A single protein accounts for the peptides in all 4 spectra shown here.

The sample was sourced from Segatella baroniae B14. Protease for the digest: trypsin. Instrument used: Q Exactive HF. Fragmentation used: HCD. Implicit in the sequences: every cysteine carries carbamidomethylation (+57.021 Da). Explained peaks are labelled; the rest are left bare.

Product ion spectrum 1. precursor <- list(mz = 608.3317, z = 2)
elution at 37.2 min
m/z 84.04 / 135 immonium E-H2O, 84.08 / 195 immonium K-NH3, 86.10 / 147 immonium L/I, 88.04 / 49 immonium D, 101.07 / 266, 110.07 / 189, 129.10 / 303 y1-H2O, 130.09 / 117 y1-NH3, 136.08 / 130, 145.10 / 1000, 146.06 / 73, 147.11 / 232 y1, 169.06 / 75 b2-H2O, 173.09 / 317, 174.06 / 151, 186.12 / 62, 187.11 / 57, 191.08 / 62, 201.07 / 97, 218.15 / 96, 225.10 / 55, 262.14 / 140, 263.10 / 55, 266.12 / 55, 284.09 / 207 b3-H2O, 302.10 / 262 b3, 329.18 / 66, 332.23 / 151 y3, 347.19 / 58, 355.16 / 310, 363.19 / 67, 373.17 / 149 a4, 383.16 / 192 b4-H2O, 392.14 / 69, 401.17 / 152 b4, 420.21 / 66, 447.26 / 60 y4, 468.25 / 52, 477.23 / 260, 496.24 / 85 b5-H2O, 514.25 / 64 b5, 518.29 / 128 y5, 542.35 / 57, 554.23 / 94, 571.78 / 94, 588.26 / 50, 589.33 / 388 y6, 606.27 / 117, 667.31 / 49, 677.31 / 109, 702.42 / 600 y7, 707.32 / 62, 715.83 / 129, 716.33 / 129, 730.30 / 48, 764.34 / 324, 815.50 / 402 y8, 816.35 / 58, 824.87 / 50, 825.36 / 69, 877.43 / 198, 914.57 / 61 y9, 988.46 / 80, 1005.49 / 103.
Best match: EGDVIIAADGKK (99%)

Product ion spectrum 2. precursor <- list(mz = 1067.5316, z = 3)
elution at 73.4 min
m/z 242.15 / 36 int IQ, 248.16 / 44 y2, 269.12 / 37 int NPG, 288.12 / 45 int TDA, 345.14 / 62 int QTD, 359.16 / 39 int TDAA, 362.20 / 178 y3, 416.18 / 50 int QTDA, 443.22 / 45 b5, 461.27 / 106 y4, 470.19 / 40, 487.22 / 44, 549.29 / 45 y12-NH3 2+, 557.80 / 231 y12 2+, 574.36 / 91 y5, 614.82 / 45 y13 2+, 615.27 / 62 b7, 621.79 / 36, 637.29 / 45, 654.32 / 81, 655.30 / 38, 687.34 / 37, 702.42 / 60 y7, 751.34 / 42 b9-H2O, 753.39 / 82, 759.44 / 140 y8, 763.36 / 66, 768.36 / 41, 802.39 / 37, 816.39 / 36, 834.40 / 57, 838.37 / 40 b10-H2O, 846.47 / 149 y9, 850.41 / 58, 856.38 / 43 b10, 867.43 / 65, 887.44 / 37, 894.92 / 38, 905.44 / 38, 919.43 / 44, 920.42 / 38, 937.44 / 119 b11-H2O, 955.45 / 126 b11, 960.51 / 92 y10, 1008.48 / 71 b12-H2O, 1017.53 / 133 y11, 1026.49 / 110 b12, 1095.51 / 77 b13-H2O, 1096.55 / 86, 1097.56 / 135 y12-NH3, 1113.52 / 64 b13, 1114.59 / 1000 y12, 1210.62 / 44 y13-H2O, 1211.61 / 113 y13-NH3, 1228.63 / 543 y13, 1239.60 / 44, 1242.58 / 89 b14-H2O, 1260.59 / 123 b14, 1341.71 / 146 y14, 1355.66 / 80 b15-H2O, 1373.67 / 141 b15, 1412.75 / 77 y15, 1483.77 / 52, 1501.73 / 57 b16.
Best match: GLSGQGDGPSVASFIQTDAAINPGNSGGALVNTK (99%)

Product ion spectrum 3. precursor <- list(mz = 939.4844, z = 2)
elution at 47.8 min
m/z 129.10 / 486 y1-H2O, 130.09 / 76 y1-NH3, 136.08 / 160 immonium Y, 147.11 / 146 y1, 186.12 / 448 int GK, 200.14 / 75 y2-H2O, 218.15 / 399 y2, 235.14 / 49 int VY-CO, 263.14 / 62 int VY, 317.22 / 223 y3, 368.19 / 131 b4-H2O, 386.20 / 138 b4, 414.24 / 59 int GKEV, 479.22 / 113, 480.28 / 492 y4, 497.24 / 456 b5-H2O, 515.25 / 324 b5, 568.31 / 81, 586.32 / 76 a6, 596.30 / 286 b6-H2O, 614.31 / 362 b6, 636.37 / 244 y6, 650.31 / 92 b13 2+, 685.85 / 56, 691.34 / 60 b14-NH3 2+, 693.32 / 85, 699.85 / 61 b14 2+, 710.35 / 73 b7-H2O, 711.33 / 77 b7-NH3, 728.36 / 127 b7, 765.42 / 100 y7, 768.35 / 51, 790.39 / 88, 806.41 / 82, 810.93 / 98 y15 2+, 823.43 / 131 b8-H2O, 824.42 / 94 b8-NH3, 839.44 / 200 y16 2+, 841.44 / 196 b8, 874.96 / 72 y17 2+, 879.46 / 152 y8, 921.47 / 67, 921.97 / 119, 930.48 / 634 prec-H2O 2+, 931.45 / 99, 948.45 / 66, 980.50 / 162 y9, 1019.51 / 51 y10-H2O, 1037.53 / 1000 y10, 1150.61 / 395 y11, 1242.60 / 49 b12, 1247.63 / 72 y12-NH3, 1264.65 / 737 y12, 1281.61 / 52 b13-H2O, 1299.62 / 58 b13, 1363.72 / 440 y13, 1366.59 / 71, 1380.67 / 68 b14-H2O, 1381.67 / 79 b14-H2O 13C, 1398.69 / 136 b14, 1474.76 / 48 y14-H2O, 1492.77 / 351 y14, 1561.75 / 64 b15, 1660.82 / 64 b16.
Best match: EAGKEVNLGTNEGVYVAK (99%)

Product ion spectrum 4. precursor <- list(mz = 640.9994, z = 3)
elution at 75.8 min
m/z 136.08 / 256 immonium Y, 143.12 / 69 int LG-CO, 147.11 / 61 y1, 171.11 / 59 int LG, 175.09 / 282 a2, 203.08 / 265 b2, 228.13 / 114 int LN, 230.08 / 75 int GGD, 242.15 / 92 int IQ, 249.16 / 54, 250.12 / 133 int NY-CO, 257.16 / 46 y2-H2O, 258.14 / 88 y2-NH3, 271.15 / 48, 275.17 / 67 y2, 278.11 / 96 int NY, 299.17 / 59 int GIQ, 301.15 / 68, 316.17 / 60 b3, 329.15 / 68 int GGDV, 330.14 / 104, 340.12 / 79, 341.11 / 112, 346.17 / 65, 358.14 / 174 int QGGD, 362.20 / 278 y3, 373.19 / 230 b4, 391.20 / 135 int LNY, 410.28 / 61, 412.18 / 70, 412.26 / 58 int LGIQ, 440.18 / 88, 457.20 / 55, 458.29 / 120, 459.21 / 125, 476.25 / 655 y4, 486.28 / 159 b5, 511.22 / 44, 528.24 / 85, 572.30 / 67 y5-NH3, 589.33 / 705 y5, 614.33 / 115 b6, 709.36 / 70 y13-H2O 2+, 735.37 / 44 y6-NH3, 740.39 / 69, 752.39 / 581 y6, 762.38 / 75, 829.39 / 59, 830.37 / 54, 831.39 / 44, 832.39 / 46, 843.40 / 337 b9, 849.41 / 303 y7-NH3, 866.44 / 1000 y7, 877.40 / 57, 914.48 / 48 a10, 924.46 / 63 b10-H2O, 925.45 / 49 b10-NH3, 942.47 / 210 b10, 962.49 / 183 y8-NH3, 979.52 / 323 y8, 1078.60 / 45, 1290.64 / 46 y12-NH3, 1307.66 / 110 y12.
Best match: AMLGIQGGDVLNYINSQK (99%)

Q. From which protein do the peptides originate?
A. Probable periplasmic serine endoprotease DegP-like (htrA, D8DWJ3).

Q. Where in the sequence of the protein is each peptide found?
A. GLSGQGDGPSVASFIQTDAAINPGNSGGALVNTK (207-240), AMLGIQGGDVLNYINSQK (285-302), EAGKEVNLGTNEGVYVAK (303-320), EGDVIIAADGKK (334-345).

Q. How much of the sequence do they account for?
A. 17%, that is 82 of 492 residues.